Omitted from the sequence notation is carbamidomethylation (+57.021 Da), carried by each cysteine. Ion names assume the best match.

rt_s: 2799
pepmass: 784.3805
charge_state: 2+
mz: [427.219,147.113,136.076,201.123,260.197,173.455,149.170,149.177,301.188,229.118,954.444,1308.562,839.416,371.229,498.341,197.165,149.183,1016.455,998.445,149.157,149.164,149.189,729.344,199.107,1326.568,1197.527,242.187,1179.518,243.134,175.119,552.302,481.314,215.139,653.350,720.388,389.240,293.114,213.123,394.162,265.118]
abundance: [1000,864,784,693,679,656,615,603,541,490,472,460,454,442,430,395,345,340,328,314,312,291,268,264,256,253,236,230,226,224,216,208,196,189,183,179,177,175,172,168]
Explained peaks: y(1)+ +K = 147.113; y(2)+ +I = 260.197; y(3)+ +E = 389.240; y(4)+ +Y = 552.302; y(5)+ +T = 653.350; y(7)+ +GE = 839.416; y(8)+ +N[+0.9840] = 954.444; y(10)+ +NE = 1197.527; y(11)+ +E = 1326.568; b(2)+ +KI = 242.187; b(3)+ +E = 371.229; b(6)+ +NEN[+0.9840] = 729.344; b(9)+ +GET = 1016.455; b(10)+ +Y = 1179.518; b(11)+ +E = 1308.562; b(9)-H2O+ = 998.445; IE-CO internal = 215.139; IE internal = 243.134; TY internal = 265.118; YE internal = 293.114; ETY internal = 394.162; immonium Y = 136.076
Ranking:
  KIENEN[+0.9840]GETYEIK: 99%
Molecular formula: C67H106N16O27
Theoretical neutral mass: 1566.7413 Da
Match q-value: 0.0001
Protein's organism: Fusobacterium nucleatum
Stretches of unproven order: K1-I2, N4-E5, G7-E8

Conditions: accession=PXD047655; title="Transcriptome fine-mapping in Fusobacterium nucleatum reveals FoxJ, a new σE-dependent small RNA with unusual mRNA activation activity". Origin (species): Fusobacterium nucleatum subsp. nucleatum ATCC 23726. Recorded for this sample: strain: ATCC 23726; material: cells; genome: NZ_CP028109.1. Protein digestion was performed with trypsin. Acquisition details: instrument Orbitrap Fusion, fragmentation HCD.